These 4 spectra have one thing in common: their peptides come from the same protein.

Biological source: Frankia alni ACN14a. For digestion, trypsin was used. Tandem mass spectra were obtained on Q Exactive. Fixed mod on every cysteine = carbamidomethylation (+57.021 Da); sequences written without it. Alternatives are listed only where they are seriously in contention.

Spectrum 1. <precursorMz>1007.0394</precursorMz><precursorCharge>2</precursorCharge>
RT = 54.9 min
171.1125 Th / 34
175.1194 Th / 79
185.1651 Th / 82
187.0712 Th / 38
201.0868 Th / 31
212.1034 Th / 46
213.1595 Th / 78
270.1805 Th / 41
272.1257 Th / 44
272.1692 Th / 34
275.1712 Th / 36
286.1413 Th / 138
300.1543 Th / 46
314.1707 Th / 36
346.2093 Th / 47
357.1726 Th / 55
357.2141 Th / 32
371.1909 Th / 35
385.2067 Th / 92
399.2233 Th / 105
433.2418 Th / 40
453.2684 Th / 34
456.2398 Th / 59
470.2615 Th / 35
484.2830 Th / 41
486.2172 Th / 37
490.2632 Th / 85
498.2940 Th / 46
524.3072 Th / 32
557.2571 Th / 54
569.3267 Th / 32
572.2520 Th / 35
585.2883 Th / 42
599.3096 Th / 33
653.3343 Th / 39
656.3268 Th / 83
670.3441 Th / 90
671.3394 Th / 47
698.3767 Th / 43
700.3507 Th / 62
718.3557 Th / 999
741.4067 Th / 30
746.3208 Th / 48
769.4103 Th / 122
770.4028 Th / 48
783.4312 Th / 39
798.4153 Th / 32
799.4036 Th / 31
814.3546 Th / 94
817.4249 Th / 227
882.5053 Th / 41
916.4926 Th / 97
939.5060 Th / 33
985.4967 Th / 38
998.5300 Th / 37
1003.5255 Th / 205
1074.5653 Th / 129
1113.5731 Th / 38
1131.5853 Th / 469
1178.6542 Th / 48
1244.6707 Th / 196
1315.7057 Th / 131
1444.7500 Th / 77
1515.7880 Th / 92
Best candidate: IVGEVAEALGASVVPMGSAGAK
Estimated probability: 99%
Not ruled out: none close
Marked peaks: 275.1712 y3+ +GAK, 346.2093 y4+ +A, 433.2418 y5+ +S, 490.2632 y6+ +G, 718.3557 y8+ +PM, 817.4249 y9+ +V, 916.4926 y10+ +V, 1003.5255 y11+ +S, 1074.5653 y12+ +A, 1131.5853 y13+ +G, 1244.6707 y14+ +L, 1315.7057 y15+ +A, 1444.7500 y16+ +E, 1515.7880 y17+ +A, 213.1595 b2+ +IV, 270.1805 b3+ +G, 399.2233 b4+ +E, 498.2940 b5+ +V, 569.3267 b6+ +A, 698.3767 b7+ +E, 769.4103 b8+ +A, 700.3507 y8-H2O+, 1113.5731 y13-H2O+, 1178.6542 b13-H2O+, 185.1651 a2+, 998.5300 p-NH3++, 171.1125 int(VA), 187.0712 int(GE), 201.0868 int(AE), 272.1257 int(AEA), 286.1413 int(VGE), 300.1543 int(EVA), 314.1707 int(EAL), 357.2141 int(ASVV), 371.1909 int(VAEA), 385.2067 int(VGEV)

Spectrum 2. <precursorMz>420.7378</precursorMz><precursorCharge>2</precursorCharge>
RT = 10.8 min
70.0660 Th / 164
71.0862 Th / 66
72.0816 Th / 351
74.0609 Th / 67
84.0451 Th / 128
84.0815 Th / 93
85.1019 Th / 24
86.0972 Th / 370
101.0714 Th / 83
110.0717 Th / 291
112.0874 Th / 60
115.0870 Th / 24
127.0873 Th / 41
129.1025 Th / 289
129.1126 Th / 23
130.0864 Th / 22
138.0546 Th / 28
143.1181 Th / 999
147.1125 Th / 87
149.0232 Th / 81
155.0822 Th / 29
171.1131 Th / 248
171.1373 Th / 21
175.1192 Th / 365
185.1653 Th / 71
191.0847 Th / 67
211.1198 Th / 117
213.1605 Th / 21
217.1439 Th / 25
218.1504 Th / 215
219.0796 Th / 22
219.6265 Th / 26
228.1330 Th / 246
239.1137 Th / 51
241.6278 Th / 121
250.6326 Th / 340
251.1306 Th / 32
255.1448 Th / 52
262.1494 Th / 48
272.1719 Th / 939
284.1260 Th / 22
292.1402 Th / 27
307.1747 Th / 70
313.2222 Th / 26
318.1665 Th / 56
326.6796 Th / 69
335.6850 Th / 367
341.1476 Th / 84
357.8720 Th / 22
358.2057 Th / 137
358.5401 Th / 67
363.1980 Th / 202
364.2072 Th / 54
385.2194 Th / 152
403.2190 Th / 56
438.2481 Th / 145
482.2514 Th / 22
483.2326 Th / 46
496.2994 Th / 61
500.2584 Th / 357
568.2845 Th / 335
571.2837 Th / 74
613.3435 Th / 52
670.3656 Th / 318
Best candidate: AVGLHTSR
Estimated probability: 99%
Not ruled out: none close
Marked peaks: 175.1192 y1+ +R, 262.1494 y2+ +S, 363.1980 y3+ +T, 500.2584 y4+ +H, 250.6326 y4++, 613.3435 y5+ +L, 307.1747 y5++, 670.3656 y6+ +G, 335.6850 y6++, 385.2194 y7++ +V, 171.1131 b2+ +AV, 228.1330 b3+ +G, 482.2514 y4-H2O+, 483.2326 y4-NH3+, 241.6278 y4-H2O++, 326.6796 y6-H2O++, 143.1181 a2+, 211.1198 int(HT-CO), 239.1137 int(HT), 72.0816 imm. V, 74.0609 imm. T, 86.0972 imm. L/I, 110.0717 imm. H, 112.0874 imm. R-NH3, 129.1126 imm. R

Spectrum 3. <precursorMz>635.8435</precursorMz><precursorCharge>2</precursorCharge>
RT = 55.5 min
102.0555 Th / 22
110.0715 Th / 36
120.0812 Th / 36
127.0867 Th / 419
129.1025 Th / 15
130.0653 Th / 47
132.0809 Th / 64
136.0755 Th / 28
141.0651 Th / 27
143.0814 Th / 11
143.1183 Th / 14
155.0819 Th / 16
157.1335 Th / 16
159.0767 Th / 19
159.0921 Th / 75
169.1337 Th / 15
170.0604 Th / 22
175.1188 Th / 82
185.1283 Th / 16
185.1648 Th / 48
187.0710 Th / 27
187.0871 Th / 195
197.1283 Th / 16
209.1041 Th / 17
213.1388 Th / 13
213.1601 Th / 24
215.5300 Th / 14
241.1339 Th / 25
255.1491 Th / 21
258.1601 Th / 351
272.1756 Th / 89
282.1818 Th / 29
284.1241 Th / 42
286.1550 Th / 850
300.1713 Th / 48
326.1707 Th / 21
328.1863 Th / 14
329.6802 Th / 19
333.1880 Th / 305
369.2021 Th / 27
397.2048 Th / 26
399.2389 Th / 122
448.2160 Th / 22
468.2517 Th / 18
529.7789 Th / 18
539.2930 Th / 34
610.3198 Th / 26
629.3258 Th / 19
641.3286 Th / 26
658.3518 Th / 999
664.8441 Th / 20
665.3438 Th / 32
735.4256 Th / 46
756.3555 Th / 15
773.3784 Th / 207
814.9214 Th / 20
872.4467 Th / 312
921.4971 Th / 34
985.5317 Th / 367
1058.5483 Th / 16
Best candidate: VWIVDPLDGTR
Estimated probability: 99%
Not ruled out: none close
Marked peaks: 175.1188 y1+ +R, 333.1880 y3+ +GT, 448.2160 y4+ +D, 658.3518 y6+ +PL, 329.6802 y6++, 773.3784 y7+ +D, 872.4467 y8+ +V, 985.5317 y9+ +I, 286.1550 b2+ +VW, 399.2389 b3+ +I, 641.3286 y6-NH3+, 756.3555 y7-NH3+, 258.1601 a2+, 141.0651 int(GT-H2O), 159.0767 int(GT), 185.1648 int(IV-CO), 213.1601 int(IV), 272.1756 int(WI-CO), 300.1713 int(WI), 326.1707 int(DPL), 328.1863 int(IVD), 159.0921 imm. W

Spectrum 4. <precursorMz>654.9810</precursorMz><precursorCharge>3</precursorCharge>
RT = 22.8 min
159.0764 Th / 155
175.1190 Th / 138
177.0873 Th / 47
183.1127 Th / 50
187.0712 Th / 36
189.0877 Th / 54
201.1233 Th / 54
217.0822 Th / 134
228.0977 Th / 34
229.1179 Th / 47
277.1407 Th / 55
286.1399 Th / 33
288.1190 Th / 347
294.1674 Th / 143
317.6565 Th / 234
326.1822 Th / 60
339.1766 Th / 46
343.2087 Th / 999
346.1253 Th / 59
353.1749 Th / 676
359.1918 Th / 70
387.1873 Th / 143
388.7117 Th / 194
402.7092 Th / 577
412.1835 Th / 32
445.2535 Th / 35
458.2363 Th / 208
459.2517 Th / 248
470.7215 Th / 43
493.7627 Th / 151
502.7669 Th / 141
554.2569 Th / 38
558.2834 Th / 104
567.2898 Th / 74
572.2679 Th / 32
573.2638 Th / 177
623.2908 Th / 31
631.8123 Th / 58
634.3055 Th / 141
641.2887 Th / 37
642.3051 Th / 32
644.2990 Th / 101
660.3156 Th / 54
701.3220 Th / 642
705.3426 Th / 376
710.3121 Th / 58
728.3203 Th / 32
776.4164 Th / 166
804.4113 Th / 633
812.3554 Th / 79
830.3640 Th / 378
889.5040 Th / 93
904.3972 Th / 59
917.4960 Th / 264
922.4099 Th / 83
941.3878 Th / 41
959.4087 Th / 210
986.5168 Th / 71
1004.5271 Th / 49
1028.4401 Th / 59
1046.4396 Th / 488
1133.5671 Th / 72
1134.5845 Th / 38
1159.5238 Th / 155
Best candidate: HRPQDAVLSEEGADDPAR
Estimated probability: 99%
Not ruled out: none close
Marked peaks: 175.1190 y1+ +R, 343.2087 y3+ +PA, 458.2363 y4+ +D, 573.2638 y5+ +D, 644.2990 y6+ +A, 701.3220 y7+ +G, 830.3640 y8+ +E, 959.4087 y9+ +E, 1046.4396 y10+ +S, 1159.5238 y11+ +L, 294.1674 b2+ +HR, 634.3055 b5+ +PQD, 317.6565 b5++, 705.3426 b6+ +A, 353.1749 b6++, 804.4113 b7+ +V, 402.7092 b7++, 917.4960 b8+ +L, 459.2517 b8++, 1004.5271 b9+ +S, 502.7669 b9++, 1133.5671 b10+ +E, 567.2898 b10++, 631.8123 b11++ +E, 660.3156 b12++ +G, 326.1822 y3-NH3+, 812.3554 y8-H2O+, 941.3878 y9-H2O+, 277.1407 b2-NH3+, 986.5168 b9-H2O+, 493.7627 b9-H2O++, 558.2834 b10-H2O++, 623.2908 b11-NH3++, 776.4164 a7+, 889.5040 a8+, 183.1127 int(LS-H2O), 187.0712 int(DA), 189.0877 int(SE-CO), 201.1233 int(LS), 217.0822 int(SE), 286.1399 int(DAV), 346.1253 int(SEE), 412.1835 int(PQDA)
Probably co-isolated: TGEVPSASGTASSAS, 2+, precursor 654.80. Ions: 159.0764 b2+, 177.0873 y2+, 288.1190 b3+, 387.1873 b4+, 642.3051 b7+, 922.4099 y11+

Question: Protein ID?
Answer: CysQ protein homolog (FRAAL2107, Q0RNY0).

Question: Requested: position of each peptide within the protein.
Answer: HRPQDAVLSEEGADDPAR (78-95), VWIVDPLDGTR (101-111), IVGEVAEALGASVVPMGSAGAK (177-198), AVGLHTSR (230-237).

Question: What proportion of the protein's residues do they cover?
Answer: Coverage by residue: 59 of 277 (21%).